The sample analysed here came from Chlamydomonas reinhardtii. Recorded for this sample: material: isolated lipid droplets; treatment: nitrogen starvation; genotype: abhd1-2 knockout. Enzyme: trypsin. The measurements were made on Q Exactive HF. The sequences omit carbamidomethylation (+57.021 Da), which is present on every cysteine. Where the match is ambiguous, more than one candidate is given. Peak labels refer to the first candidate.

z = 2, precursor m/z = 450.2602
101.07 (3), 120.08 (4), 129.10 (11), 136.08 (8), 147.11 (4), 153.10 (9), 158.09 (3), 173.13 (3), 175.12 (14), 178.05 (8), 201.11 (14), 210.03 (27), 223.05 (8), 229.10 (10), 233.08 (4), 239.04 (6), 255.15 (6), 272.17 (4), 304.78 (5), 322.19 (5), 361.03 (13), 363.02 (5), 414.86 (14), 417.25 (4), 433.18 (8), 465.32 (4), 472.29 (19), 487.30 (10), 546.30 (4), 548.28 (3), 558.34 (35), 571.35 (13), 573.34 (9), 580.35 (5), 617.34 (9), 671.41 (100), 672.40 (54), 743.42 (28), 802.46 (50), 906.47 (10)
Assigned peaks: y(1) +R at 175.12, y(5) at 487.30, y(6) +A at 558.34, y(7) +L at 671.41, y(8) +M at 802.46, b(2) +PM at 229.10, y(1)-NH3 at 158.09, a(2) at 201.11
Hits:
1. PMLAAVAAR - 99%
Modified residues: none; Formula: C39H70N12O10S; Calculated mass: 898.5059 Da; Precursor mass error: -0.0 ppm; Bonds covered: 5 of 8; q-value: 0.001; Organism: Chlamydomonas reinhardtii; Stretches of unproven order: A5-A8